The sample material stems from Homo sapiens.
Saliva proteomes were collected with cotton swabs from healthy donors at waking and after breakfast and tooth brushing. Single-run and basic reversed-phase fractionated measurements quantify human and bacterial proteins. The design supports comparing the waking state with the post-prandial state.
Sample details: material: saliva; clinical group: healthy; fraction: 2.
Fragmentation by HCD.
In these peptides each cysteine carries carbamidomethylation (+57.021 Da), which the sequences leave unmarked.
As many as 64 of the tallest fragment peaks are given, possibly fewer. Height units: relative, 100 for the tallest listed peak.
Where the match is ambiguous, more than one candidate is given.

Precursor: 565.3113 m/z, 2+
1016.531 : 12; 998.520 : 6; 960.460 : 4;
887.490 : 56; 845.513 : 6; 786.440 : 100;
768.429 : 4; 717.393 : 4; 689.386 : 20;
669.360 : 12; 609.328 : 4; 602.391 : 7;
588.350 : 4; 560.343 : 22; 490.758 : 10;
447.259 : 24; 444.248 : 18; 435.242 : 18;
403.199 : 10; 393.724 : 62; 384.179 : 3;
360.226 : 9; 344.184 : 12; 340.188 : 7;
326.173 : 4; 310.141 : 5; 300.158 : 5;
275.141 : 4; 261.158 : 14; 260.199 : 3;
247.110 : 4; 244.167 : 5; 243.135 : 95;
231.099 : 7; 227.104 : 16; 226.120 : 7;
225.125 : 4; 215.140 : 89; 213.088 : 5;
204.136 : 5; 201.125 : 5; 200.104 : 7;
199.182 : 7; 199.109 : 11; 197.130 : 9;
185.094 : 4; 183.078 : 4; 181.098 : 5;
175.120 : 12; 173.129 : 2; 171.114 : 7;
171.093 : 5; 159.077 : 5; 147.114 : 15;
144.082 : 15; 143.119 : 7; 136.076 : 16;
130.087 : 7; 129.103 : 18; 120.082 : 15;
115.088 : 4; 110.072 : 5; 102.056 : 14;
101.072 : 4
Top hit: LETPEISVGGK
Confidence in the match: confident
Competing matches: none in contention
Formula: C49H84N12O18
Calculated monoisotopic mass: 1128.6027 Da
Cleavages seen: 10 of 10
Protein match: Neuroblast differentiation-associated protein AHNAK (AHNAK, Q09666)
Location: 5007-5017
Protein's organism: Homo sapiens
Observed mass: 1128.608 Da
Stretches of unproven order: none
Peaks accounted for: y8 786.440; b2 243.135; a2 215.140; y8^2+ 393.724; y9 887.490; y5 447.259; y6 560.343; y7 689.386; y9^2+ 444.248; y1-H2O 129.103; y9-H2O^2+ 435.242; internal PE 227.104; y1 147.114; immonium E 102.056; y3 261.158; y10 1016.531; b3 344.184; internal TP 199.109; y4 360.226; y1-NH3 130.087; internal PEI 340.188; internal TP-CO 171.114; internal ET 231.099; y10-H2O 998.520; y2 204.136; internal TP-H2O 181.098; internal ET-H2O 213.088; internal IS 201.125; b3-H2O 326.173; y8-H2O 768.429; b2-H2O 225.125; internal IS-CO 173.129